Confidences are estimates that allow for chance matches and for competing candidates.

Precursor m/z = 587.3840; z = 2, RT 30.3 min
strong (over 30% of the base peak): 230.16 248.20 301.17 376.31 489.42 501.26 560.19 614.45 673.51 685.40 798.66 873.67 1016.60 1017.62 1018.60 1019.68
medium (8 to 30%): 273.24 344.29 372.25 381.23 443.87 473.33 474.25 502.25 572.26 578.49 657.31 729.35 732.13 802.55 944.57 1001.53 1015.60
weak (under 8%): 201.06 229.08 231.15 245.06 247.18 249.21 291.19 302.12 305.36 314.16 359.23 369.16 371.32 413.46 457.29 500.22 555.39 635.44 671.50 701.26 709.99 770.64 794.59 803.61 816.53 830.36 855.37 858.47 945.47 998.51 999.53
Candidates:
1. [TMT6plex]-AAELALK[TMT6plex] (prob. 98%)
Modified residues: a TMT 6/10/11-plex tag on the N-terminus and a TMT 6/10/11-plex tag on K7
Calculated mass: 1172.7535 Da
Precursor error: -0.0 ppm
Share of listed intensity explained: 43%
Backbone bonds with an ion: 6 of 6
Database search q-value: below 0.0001
Residues whose order the peaks leave open: none
Ion assignments:
- 273.24: a1
- 301.17: b1
- 344.29: a2
- 359.23: y1-NH3
- 372.25: b2
- 376.31: y1
- 473.33: a3
- 489.42: y2
- 501.26: b3
- 502.25: b3+i
- 578.49: prec-H2O^2
- 614.45: b4
- 673.51: y4
- 685.40: b5
- 798.66: b6
- 802.55: y5
- 803.61: y5+i
- 873.67: y6

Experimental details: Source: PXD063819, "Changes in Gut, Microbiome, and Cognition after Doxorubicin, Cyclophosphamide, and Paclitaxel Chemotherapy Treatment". The specimen is from Mus musculus. Mice were treated with chemotherapy (doxorubicin, cyclophosphamide and paclitaxel) to relate intestinal inflammation, gut microbiome changes and cognitive changes. Proteins were quantified in one TMT multiplex combining treated and control samples, split into basic-pH super-fractions. Enzyme: trypsin. Analysis was carried out on Orbitrap Eclipse. Low-resolution MS/MS; allow 0.5 m/z on fragment masses.